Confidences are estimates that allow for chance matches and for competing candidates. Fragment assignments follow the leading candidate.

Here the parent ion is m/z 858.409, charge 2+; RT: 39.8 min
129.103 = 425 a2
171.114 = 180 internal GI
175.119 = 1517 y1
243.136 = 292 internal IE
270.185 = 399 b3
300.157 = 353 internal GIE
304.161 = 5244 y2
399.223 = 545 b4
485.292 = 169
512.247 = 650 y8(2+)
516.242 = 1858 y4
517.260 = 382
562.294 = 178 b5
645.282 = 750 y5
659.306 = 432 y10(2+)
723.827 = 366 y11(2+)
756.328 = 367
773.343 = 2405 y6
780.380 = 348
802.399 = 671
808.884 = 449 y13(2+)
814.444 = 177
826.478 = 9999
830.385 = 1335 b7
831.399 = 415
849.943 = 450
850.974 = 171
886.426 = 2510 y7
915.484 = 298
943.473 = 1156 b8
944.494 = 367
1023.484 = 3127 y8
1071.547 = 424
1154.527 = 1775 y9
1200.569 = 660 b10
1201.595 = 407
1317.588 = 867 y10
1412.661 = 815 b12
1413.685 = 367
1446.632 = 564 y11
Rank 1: VGIEYMHIQEPDER
Confidence in the match: 99%
Modified residues: none; Theoretical neutral mass: 1714.7985 Da; Intensity explained: 66%; Cleavages seen: 11 of 13; Protein: 2-oxoglutarate dehydrogenase, E1 component (SucA) (sucA, Q0RD67); Residues: 510-523; Protein's organism: Frankia alni; Neutral mass: 1714.803 Da

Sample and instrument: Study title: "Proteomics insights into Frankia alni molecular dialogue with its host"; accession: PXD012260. Sample species: Frankia alni ACN14a. Sample details: strain: ACN14a. The protein sample was treated with trypsin for digestion. Spectra were acquired on Q Exactive.